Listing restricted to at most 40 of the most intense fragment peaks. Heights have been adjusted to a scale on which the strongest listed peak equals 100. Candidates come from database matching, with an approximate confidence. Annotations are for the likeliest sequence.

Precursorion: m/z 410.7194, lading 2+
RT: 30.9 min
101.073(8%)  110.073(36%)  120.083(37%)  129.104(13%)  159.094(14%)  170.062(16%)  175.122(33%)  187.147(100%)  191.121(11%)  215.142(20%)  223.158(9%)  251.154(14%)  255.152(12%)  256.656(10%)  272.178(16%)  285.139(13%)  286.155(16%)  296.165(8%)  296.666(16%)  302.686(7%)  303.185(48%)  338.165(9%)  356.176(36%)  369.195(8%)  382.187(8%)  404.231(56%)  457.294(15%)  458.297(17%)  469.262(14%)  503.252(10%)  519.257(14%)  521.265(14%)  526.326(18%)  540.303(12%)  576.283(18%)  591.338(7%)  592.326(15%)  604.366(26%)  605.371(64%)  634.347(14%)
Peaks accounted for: 521.265 y5, 634.347 y6 +I, 503.252 y5-H2O, 272.178 a2, 159.094 immonium W
Rank 1: WIETSGK
ID confidence: 90%
Theoretical neutral mass: 819.4127 Da
Matched intensity: 8%
Cleavages seen: 2 of 6
Precursor neutral mass: 819.424 Da
Order not shown by the fragments: E3-K7

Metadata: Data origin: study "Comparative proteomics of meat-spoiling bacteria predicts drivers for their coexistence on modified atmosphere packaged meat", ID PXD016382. Experimental condition: material: bacterial cells; medium: meat simulation medium; time: exponential growth phase. The peptides come from proteins digested with trypsin. Data were collected with HCD fragmentation on Q Exactive HF-X.